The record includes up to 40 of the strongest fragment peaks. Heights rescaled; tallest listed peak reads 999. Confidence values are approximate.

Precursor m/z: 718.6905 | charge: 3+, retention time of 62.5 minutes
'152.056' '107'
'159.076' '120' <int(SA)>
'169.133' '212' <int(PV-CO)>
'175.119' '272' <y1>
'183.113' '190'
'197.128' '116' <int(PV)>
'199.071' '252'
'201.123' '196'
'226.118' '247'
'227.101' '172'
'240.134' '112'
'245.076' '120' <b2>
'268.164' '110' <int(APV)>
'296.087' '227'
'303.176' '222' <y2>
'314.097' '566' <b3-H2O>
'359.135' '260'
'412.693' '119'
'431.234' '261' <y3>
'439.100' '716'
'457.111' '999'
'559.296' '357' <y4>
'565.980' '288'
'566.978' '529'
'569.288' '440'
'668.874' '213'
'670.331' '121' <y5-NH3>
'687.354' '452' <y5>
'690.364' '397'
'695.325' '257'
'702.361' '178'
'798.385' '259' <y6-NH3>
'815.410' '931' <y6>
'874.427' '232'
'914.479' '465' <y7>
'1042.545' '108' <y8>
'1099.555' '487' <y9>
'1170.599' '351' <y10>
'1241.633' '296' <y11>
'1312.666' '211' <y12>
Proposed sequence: EDSAPVATAAAAGQVQQQQQR [very strong]
Modifications: none; Calculated monoisotopic mass: 2153.0461 Da; Matched intensity: 50%; Protein: Protein phosphatase 1 regulatory subunit 14 (PPP1R14C, F7H817); Location: 45-65; Taxon: Macaca mulatta; Neutral mass: 2153.050 Da; Order not fixed by the main ion series: E1-D2, S3-A9

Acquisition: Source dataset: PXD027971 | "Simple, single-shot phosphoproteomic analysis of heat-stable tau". The study covers Macaca mulatta and Rattus norvegicus. Recorded for this sample: material: dorsolateral prefrontal cortex; time: 19.5 years of age; age group: aged, low tau phosphorylation; extract: heat-stable fraction, TiO2 phosphopeptide enrichment. Peptides were generated by digestion with trypsin. For these measurements the instrument was Q Exactive.